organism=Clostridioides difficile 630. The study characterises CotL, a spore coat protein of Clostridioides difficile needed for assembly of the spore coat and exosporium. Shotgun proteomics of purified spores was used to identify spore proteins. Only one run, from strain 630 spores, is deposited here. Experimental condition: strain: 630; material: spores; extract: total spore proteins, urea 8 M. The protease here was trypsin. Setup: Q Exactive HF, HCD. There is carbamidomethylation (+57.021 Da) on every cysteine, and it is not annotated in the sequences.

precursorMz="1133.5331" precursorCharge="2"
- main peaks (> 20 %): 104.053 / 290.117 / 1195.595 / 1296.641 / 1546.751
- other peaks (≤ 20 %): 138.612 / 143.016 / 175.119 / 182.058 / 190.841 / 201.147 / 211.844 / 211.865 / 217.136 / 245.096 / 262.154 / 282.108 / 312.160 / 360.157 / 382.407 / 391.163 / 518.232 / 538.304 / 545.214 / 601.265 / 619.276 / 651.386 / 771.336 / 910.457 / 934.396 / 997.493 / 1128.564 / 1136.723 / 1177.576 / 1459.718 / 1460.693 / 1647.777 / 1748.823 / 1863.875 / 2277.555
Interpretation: SAMIDTTSYTPTSGSDIYISR (very strong, 99%)
PTMs: none
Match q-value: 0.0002
From protein: DNA recombination protein Tn1549-like,CTn5-Orf24 (CD630_18650, Q187H6)
Measured neutral mass: 2265.052 Da
Order not shown by the fragments: S1-M3, P11-T12, G14-D16, Y18-I19
Fragment matches: 104.05: immonium M | 175.12: y1 | 262.15: y2 | 290.12: b3 | 360.16: int MID | 518.23: b5 | 538.30: y4 | 601.27: b6-H2O | 619.28: b6 | 651.39: y5 | 910.46: y8 | 997.49: y9 | 1177.58: y11-H2O | 1195.60: y11 | 1296.64: y12 | 1459.72: y13 | 1546.75: y14 | 1647.78: y15 | 1748.82: y16 | 1863.88: y17